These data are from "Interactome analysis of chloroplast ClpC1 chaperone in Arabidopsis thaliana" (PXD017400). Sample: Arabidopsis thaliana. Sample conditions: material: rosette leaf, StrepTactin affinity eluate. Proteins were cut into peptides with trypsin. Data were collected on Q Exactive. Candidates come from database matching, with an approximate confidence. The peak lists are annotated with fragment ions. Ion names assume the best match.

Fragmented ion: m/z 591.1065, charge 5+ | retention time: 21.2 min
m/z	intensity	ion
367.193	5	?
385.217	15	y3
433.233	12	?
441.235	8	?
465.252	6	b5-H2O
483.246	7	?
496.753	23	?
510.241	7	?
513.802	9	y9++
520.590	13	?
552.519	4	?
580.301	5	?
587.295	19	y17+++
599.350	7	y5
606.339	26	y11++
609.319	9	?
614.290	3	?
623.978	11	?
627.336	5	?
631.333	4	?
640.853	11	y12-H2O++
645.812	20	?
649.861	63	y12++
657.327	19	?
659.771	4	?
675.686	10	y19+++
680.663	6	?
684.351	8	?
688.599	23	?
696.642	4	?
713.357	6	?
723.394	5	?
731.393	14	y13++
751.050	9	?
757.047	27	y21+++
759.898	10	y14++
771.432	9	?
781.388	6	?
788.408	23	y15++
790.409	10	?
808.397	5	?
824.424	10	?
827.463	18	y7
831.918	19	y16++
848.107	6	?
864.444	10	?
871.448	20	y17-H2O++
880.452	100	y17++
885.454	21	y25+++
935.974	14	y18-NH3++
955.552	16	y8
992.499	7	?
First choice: SLPNATVMIHQPSGGYSGQAKDITIHTK - confident, 99%
Modifications: none | Theoretical neutral mass: 2950.4971 Da | Explained intensity: 61% | Bond coverage: 15 of 27 | Precursor neutral mass: 2950.496 Da